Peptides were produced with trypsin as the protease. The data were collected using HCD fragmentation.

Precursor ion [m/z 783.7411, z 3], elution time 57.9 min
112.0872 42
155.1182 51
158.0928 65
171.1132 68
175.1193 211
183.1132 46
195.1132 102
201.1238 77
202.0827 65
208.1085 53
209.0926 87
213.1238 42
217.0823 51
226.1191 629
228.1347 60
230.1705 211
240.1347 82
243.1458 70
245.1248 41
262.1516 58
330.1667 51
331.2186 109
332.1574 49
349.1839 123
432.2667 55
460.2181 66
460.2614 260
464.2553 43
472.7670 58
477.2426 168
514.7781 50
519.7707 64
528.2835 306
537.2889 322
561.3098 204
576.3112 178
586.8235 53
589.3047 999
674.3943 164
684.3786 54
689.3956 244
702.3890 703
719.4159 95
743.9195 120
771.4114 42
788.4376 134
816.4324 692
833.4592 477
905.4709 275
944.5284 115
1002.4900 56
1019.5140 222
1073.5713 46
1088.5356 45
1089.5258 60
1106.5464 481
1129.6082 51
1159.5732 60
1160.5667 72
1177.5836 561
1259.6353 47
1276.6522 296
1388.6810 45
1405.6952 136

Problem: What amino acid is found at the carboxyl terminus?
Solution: Arginine, i.e. R.

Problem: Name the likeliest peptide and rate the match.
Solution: TEELNK(tmt)EVASNSELVQSSR
Chance of being right: 0.99
Runners-up: none

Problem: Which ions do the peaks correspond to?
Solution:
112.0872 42 immonium R-NH3
155.1182 51 ?
158.0928 65 y1-NH3
171.1132 68 int VA
175.1193 211 y1
183.1132 46 ?
195.1132 102 ?
201.1238 77 ?
202.0827 65 int SN
208.1085 53 ?
209.0926 87 ?
213.1238 42 ?
217.0823 51 int SE
226.1191 629 ?
228.1347 60 int LN
230.1705 211 intact tag
240.1347 82 ?
243.1458 70 ?
245.1248 41 y2-NH3
262.1516 58 y2
330.1667 51 int SEL
331.2186 109 ?
332.1574 49 y3-NH3
349.1839 123 y3
432.2667 55 ?
460.2181 66 y4-NH3
460.2614 260 ?
464.2553 43 b6-NH3²⁺
472.7670 58 b6²⁺
477.2426 168 y4
514.7781 50 ?
519.7707 64 ?
528.2835 306 b7-H2O²⁺
537.2889 322 b7²⁺
561.3098 204 ?
576.3112 178 y5
586.8235 53 b8²⁺
589.3047 999 ?
674.3943 164 ?
684.3786 54 ?
689.3956 244 y6
702.3890 703 ?
719.4159 95 ?
743.9195 120 ?
771.4114 42 ?
788.4376 134 ?
816.4324 692 ?
833.4592 477 ?
905.4709 275 y8
944.5284 115 b6
1002.4900 56 y9-NH3
1019.5140 222 y9
1073.5713 46 b7
1088.5356 45 y10-H2O
1089.5258 60 y10-NH3
1106.5464 481 y10
1129.6082 51 ?
1159.5732 60 y11-H2O
1160.5667 72 y11-NH3
1177.5836 561 y11
1259.6353 47 y12-NH3
1276.6522 296 y12
1388.6810 45 y13-NH3
1405.6952 136 y13